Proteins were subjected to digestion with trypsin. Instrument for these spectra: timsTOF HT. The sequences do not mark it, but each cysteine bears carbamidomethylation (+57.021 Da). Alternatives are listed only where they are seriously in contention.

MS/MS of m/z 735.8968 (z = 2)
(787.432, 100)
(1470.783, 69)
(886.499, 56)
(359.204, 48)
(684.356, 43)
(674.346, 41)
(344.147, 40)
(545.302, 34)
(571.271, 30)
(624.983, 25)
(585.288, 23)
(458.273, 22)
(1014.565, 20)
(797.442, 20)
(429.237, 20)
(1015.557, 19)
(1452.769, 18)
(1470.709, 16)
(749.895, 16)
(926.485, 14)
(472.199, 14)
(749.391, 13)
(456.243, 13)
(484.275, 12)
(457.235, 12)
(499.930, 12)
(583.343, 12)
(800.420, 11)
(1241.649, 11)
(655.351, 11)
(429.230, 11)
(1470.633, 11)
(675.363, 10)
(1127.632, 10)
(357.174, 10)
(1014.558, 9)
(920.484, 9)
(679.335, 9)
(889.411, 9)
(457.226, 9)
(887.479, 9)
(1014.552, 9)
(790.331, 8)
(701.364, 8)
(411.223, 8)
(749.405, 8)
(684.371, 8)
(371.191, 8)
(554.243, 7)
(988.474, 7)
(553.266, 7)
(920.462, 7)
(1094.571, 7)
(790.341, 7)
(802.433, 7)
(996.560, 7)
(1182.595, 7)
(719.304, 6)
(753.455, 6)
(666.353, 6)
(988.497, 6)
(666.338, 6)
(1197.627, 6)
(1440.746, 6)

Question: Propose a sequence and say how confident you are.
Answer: IDDIQVLESVPSR
Assignment confidence: 99%
Next best: none found

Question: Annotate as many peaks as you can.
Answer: 359.204 is y3; 458.273 is y4; 545.302 is y5; 674.346 is y6; 787.432 is y7; 886.499 is y8; 1014.558 is y9; 1127.632 is y10; 344.147 is b3; 457.226 is b4; 585.288 is b5; 684.356 is b6; 797.442 is b7; 926.485 is b8; 666.353 is b6-18; 1094.571 is b10-18; 429.237 is a4; 1470.783 is p; 357.174 is int DIQ; 371.191 is int SVPS; 456.243 is int DIQV

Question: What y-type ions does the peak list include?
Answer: y3, y4, y5, y6, y7, y8, y9 and y10.

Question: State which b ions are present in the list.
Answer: b3, b4, b5, b6, b7 and b8.